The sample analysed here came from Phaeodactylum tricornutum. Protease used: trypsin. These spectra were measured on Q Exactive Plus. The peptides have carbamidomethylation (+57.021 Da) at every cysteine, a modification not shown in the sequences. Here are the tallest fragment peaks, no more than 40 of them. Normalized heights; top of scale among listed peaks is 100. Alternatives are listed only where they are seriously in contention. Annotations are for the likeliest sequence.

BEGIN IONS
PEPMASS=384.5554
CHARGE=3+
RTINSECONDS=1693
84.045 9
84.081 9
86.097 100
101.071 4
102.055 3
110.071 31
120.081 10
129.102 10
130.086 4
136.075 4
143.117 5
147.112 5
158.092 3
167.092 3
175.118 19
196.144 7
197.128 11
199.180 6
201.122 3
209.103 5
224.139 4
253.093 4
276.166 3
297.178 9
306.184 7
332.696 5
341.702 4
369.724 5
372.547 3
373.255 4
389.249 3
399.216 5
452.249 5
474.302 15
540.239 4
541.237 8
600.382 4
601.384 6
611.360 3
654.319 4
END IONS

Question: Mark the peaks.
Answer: 175.118 (y1 +R) | 373.255 (y3 +VV) | 474.302 (y4 +T) | 611.360 (y5 +H) | 306.184 (y5++) | 341.702 (y6++ +A) | 399.216 (y7++ +D) | 158.092 (y1-NH3) | 297.178 (y5-H2O++) | 332.696 (y6-H2O++) | 224.139 (b2-H2O) | 452.249 (b4-H2O) | 101.071 (a1) | 201.122 (internal TV) | 209.103 (internal AH) | 84.045 (imm Q-NH3) | 86.097 (imm L/I) | 110.071 (imm H)

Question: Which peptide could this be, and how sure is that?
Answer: QLLDAHTVVR
Assignment confidence: 99%

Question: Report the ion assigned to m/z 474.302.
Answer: The signal at m/z 474.302 corresponds to y4, namely the last 4 residues (TVVR), charge 1+.